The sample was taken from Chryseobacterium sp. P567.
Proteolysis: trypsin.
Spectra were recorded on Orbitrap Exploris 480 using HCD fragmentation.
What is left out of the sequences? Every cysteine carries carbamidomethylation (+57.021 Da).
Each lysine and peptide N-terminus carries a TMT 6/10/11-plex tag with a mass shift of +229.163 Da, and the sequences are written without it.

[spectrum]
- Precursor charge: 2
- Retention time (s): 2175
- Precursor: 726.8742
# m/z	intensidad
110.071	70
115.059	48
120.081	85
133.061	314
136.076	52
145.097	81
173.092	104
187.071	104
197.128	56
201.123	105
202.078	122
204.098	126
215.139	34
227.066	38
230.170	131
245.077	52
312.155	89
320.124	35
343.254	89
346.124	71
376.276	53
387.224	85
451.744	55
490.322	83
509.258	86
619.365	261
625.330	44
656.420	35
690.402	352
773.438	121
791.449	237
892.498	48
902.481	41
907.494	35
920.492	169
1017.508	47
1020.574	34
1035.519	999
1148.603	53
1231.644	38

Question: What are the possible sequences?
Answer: {"LFEATEDITAN": "high"}

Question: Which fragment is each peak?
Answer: 1035.519: b7 | 690.402: b4 | 133.061: y1 | 619.365: b3 | 791.449: b5 | 920.492: b6 | 230.170: intact tag | 204.098: y2 | 773.438: b5-H2O | 173.092: internal AT | 187.071: y2-NH3 | 343.254: b1 | 120.081: F immonium | 490.322: b2 | 145.097: internal AT-CO | 346.124: internal TED | 197.128: internal IT-H2O | 1148.603: b8 | 245.077: internal ED | 892.498: a6 | 1017.508: b7-H2O | 902.481: b6-H2O | 227.066: internal ED-H2O | 1231.644: b9-H2O | 215.139: internal IT

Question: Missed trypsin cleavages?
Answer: Missed cleavages: none.